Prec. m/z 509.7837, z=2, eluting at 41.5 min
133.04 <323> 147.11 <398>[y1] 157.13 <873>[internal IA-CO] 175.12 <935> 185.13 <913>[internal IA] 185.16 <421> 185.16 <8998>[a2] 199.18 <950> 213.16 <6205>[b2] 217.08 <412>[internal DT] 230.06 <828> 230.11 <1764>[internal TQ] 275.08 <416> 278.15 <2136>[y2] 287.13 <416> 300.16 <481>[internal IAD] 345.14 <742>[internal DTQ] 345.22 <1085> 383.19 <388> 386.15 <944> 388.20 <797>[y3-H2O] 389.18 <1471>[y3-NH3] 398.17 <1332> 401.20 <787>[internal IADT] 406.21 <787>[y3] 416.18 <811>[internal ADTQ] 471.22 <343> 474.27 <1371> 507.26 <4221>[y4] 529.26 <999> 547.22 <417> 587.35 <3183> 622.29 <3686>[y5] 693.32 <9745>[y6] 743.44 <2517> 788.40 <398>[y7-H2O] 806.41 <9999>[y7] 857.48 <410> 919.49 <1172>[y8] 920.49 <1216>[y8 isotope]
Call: VLIADTQMK (prob. 0.99)
Mass error: -0.0 ppm; Bonds covered: 8 of 8; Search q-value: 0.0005; Observed mass: 1017.553 Da
Another precursor seems to contribute: C[Carbamidomethyl]NGVLEGIR (2+), giving 175.12 -> y1, 275.08 -> b2, 345.22 -> y3, 474.27 -> y4, 587.35 -> y5, 743.44 -> y7, 857.48 -> y8

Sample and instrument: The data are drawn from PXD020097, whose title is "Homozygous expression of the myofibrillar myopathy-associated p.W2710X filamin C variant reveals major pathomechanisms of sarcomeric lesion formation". The sample was obtained from Mus musculus. The sample: material: soleus muscle fiber sarcoplasm, laser-microdissected; extract: tryptic digest. The digesting enzyme was trypsin. Data acquired on Q Exactive.